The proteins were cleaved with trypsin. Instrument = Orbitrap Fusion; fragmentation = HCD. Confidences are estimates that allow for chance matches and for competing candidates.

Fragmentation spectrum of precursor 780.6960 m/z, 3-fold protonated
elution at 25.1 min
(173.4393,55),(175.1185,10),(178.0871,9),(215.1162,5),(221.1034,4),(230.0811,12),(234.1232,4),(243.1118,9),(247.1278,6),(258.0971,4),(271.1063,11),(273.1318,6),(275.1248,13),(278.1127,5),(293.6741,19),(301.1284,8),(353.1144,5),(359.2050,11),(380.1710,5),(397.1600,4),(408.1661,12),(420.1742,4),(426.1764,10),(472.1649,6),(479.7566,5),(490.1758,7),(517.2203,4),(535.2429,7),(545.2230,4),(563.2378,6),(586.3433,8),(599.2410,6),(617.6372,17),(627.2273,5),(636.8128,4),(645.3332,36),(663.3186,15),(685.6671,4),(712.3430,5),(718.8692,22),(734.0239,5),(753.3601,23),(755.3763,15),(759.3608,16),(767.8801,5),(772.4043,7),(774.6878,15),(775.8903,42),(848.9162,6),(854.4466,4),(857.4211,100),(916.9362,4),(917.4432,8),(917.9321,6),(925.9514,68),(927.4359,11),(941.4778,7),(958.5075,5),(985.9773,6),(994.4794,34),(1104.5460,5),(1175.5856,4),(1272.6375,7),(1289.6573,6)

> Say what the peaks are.
175.1185 y1+, 178.0871 a1+, 247.1278 int(HH-CO), 275.1248 int(HH), 278.1127 int(YN), 293.6741 y5++, 301.1284 int(HY), 353.1144 b2+, 359.2050 y3+, 426.1764 b3-CH4SO+, 472.1649 b3-H2O+, 479.7566 y9++, 490.1758 b3+, 563.2378 b4-CH4SO+, 586.3433 y5+, 599.2410 a4+, 617.6372 y16+++, 627.2273 b4+, 636.8128 y12-NH3++, 645.3332 y12++, 663.3186 y17+++, 718.8692 y13++, 755.3763 y7-NH3+, 759.3608 prec-CH4SO+++, 772.4043 y7+, 774.6878 prec-H2O+++, 775.8903 y14++, 848.9162 y15-NH3++, 854.4466 y8-NH3+, 857.4211 y15++, 916.9362 y16-H2O++, 917.4432 y16-NH3++, 925.9514 y16++, 941.4778 y9-NH3+, 958.5075 y9+, 994.4794 y17++, 1104.5460 y10-NH3+, 1175.5856 y11-NH3+, 1272.6375 y12-NH3+, 1289.6573 y12+

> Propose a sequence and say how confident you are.
[Acetyl]-YM[Oxidation]HHYNFPAYSVGEARPSR
ID confidence: strong, 90%